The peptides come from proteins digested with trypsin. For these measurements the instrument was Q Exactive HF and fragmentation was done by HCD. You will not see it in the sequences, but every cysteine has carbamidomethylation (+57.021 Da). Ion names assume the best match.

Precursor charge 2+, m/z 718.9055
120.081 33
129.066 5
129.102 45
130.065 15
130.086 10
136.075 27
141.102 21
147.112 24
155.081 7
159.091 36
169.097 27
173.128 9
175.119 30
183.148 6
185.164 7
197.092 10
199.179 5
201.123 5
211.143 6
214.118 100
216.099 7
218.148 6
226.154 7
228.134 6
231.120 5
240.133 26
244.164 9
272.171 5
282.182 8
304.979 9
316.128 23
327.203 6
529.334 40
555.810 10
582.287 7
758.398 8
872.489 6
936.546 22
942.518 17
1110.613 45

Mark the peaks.
147.11 y1, 218.15 y2, 529.33 y5, 758.40 y7, 942.52 y9, 1110.61 y11, 555.81 y11 2+, 214.12 b2, 327.20 b3, 129.10 y1-H2O, 130.09 y1-NH3, 201.12 y2-NH3, 197.09 b2-NH3, 141.10 int. PA-CO, 169.10 int. PA, 183.15 int. LP-CO, 211.14 int. LP, 228.13 int. NL, 240.13 int. PAA, 282.18 int. LPA, 582.29 int. PAALND

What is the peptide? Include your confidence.
#1 VNLPAALNDPTLAK (99%)

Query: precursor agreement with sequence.
m/z (calc) = 718.9090; error = -4.9 ppm.

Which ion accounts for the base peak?
The ion b2 accounts for m/z 214.118: the first 2 residues (VN), charge 1+.

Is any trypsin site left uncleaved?
Count: 0.

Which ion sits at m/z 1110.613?
m/z 1110.613 is labelled y11, which refers to the last 11 residues (PAALNDPTLAK), charge 1+.